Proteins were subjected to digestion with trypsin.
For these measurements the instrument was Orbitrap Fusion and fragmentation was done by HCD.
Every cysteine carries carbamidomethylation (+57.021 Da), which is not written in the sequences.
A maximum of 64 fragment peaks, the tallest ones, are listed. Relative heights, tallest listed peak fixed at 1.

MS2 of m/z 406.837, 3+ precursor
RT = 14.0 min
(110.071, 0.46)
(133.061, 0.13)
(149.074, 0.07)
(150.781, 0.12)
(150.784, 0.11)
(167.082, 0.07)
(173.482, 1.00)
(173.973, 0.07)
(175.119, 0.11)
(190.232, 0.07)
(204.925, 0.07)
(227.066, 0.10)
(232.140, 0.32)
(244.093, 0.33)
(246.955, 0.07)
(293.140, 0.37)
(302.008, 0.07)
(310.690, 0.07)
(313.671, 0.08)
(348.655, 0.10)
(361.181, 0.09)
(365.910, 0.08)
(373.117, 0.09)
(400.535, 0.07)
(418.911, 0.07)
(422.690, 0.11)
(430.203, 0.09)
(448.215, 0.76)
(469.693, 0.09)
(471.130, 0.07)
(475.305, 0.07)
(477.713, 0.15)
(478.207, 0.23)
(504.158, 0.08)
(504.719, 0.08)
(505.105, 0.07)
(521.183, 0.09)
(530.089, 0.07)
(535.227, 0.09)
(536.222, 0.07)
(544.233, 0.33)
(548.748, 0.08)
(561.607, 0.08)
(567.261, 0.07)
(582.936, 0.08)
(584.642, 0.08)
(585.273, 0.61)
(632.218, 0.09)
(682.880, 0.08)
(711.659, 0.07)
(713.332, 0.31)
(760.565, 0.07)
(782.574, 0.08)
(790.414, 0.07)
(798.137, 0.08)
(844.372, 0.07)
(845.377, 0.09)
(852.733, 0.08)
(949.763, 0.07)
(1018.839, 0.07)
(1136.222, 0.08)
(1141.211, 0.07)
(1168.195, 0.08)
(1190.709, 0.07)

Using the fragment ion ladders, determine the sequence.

Precursor m/z = 406.837, charge = 3+, neutral mass = 1217.489 Da.

We read the y series from the C-terminus, starting from water plus a proton (19.018):
y1 175.119: +156.101 = R
y2 232.140: +57.021 = G
y3 361.181: +129.041 = E
y4 448.215: +87.034 = S
y5 585.273: +137.058 = H
y6 713.332: +128.059 = Q
y7 844.372: +131.040 = M
Going from the last y ion to the whole peptide (MH+): 374.12 = an unassigned stretch

Partial sequence: [374.12]MQHSEGR.

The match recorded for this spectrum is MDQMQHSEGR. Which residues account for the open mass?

MDQ weighs 374.126, for the gap of 374.12.
Whole peptide: calculated 1217.492 Da, measured 1217.489.

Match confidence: secure, 99%
Fragment matches: 110.071 [imm(H)], 175.119 [y1+], 232.140 [y2+], 244.093 [DQ internal], 293.140 [y5++], 348.655 [y6-NH3++], 361.181 [y3+], 422.690 [y7++], 430.203 [y4-H2O+], 448.215 [y4+], 477.713 [y8-H2O++], 478.207 [y8-NH3++], 535.227 [y9-H2O++], 544.233 [y9++], 567.261 [y5-H2O+], 585.273 [y5+], 713.332 [y6+], 844.372 [y7+]